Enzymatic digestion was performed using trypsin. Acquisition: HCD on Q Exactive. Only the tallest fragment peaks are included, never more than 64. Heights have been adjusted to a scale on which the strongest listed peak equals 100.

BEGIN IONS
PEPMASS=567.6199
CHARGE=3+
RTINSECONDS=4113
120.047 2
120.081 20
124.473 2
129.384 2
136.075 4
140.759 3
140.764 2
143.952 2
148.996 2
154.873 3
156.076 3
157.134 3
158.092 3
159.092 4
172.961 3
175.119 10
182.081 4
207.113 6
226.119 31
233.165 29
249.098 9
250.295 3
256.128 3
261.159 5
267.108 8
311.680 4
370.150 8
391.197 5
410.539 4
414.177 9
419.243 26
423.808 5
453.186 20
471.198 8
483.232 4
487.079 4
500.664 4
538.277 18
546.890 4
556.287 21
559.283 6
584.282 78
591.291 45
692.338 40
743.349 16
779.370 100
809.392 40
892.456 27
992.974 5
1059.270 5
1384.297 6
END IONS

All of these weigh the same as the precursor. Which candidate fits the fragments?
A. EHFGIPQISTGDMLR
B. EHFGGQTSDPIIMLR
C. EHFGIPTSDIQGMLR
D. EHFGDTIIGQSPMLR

Candidate A. Matched ions (b and y): 12 for A, 5 for B, 7 for C and 5 for D.

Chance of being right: 0.99
Peak labels: y7 = 779.370, b5 = 584.282, y5 = 591.291, b7 = 809.392, y6 = 692.338, internal PQ = 226.119, y8 = 892.456, y3 = 419.243, a5 = 556.287, imm F = 120.081, b4-18 = 453.186, y1 = 175.119, b2-18 = 249.098, b3 = 414.177, b4 = 471.198, b2 = 267.108, y10^2 = 559.283, y1-17 = 158.092